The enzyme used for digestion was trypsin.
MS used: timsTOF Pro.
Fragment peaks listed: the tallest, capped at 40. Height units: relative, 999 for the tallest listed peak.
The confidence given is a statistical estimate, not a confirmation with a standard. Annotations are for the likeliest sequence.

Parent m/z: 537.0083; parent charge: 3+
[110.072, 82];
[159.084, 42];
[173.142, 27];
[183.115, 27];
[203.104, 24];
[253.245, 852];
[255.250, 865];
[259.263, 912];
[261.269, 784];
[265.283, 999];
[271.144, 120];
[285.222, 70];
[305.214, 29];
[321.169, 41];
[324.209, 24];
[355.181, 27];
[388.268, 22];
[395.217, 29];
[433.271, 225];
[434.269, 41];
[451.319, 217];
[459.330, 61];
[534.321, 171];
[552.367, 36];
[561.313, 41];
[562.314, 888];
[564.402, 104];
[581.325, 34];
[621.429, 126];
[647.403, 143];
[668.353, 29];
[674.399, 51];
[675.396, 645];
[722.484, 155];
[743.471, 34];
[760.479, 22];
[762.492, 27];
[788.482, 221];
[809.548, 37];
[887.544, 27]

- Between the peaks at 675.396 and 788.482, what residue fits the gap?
  The spacing comes out at 113.086. That corresponds to leucine or isoleucine (L/I), residue mass 113.084.

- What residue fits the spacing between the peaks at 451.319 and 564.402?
  With a residue mass of 113.084, leucine or isoleucine (L/I) matches the gap of 113.083.

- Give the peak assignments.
  451.319 is y1, 564.402 is y2, 621.429 is y3, 433.271 is b1, 562.314 is b2, 675.396 is b3, 788.482 is b4, 887.544 is b5, 534.321 is a2, 647.403 is a3, 305.214 is intact tag

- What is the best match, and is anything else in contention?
  (tmtpro)-QEILVTGIK(tmtpro)
Chance of being right: 99%